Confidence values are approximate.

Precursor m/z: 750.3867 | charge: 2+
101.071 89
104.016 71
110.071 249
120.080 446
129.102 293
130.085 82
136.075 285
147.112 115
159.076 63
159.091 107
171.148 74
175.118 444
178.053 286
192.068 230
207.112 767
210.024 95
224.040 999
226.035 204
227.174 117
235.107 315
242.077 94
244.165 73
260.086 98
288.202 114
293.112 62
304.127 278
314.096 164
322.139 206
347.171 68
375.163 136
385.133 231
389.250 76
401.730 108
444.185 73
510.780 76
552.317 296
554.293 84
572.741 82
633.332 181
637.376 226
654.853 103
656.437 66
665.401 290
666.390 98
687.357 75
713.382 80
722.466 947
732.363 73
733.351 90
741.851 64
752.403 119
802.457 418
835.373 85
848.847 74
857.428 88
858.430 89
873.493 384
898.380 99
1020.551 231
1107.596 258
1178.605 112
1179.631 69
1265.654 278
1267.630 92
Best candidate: SFSASFAHIYTLR
Match confidence: 0.99
Runners-up: nothing close
Modifications: none
Chemical formula: C70H102N18O19
Calculated mass: 1498.7569 Da
Precursor mass error: +1.3 ppm
Explained intensity: 49%
Bonds covered: 11 of 12
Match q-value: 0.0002
Order not shown by the fragments: S1-F2
Peak identities:
175.12 y(1) +R
288.20 y(2) +L
389.25 y(3) +T
552.32 y(4) +Y
665.40 y(5) +I
802.46 y(6) +H
401.73 y(6)^2+
873.49 y(7) +A
1020.55 y(8) +F
510.78 y(8)^2+
1107.60 y(9) +S
554.29 y(9)^2+
1265.65 y(11) +SA
633.33 y(11)^2+
235.11 b(2) +SF
322.14 b(3) +S
835.37 b(8)
304.13 b(3)-H2O
375.16 b(4)-H2O
207.11 a(2)
159.08 SA internal
110.07 imm H
120.08 imm F
136.08 imm Y

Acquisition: The sample was digested using trypsin. Instrument = Q Exactive HF.